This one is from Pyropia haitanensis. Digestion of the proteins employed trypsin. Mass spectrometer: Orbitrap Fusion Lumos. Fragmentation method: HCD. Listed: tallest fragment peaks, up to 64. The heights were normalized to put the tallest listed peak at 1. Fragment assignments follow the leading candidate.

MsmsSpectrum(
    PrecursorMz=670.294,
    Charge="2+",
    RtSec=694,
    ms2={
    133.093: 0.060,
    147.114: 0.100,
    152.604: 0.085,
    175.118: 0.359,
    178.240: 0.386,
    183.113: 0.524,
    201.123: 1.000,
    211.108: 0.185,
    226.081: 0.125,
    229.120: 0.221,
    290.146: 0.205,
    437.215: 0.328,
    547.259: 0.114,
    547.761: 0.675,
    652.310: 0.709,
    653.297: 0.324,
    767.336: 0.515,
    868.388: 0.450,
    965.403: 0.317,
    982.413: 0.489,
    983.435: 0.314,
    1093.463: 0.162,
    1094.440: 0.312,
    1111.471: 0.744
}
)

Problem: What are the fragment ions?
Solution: y1 (175.118), a2 (201.123), b2-H2O (211.108), b2 (229.120), y2 (290.146), y3 (437.215), y4-H2O (547.259), y5 (652.310), y6 (767.336), y7 (868.388), y8-NH3 (965.403), y8 (982.413), y9-H2O (1093.463), y9-NH3 (1094.440), y9 (1111.471)

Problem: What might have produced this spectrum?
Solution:
* EVENTDSQFDR: 99%

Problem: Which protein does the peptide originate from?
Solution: Uncharacterized protein (I4F81_008884, A0ACC3C8U4, Pyropia yezoensis), residues 409 to 419.

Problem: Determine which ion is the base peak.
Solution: The ion at m/z 201.123 is a2, corresponding to the first 2 residues (EV), charge 1+, minus CO.

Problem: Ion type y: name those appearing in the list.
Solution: y1, y2, y3, y5, y6, y7, y8 and y9.